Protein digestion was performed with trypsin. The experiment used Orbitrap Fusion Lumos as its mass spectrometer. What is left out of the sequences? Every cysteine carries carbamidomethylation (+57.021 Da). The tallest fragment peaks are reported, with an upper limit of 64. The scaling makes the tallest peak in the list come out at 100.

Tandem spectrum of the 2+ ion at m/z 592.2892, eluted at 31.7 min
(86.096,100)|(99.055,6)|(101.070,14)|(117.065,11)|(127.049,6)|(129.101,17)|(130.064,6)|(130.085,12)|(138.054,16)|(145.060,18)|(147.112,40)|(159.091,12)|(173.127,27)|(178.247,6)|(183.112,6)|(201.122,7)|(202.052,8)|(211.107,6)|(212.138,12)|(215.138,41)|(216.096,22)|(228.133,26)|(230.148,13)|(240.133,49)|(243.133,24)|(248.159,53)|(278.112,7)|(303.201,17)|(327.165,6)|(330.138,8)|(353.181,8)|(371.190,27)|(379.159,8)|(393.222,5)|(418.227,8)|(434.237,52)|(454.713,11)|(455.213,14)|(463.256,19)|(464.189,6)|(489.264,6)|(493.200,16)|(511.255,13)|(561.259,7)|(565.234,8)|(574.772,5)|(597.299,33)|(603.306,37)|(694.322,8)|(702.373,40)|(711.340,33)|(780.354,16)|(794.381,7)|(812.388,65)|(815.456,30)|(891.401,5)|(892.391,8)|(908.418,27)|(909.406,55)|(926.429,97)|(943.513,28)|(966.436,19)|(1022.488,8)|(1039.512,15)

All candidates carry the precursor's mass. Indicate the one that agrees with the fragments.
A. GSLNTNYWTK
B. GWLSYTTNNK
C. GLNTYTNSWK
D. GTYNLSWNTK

GSLNTNYWTK, choice A. The b and y ion matches total 9 for A, 1 for B, 1 for C and 2 for D.

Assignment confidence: very strong, 99%
Fragment matches: 86.096 = immonium L/I, 117.065 = a2, 127.049 = b2-H2O, 129.101 = y1-H2O, 130.085 = y1-NH3, 145.060 = b2, 147.112 = y1, 159.091 = immonium W, 173.127 = SL-CO internal, 183.112 = SL-H2O internal, 201.122 = SL internal, 216.096 = NT internal, 228.133 = LN internal, 230.148 = a3, 240.133 = b3-H2O, 248.159 = y2, 278.112 = NY internal, 330.138 = NTN internal, 379.159 = TNY internal, 434.237 = y3, 454.713 = y7-H2O++, 464.189 = NYW internal, 493.200 = NTNY internal, 511.255 = y8-H2O++, 565.234 = TNYW internal, 597.299 = y4, 711.340 = y5, 794.381 = y6-H2O, 812.388 = y6, 908.418 = y7-H2O, 909.406 = y7-NH3, 926.429 = y7, 1022.488 = y8-NH3, 1039.512 = y8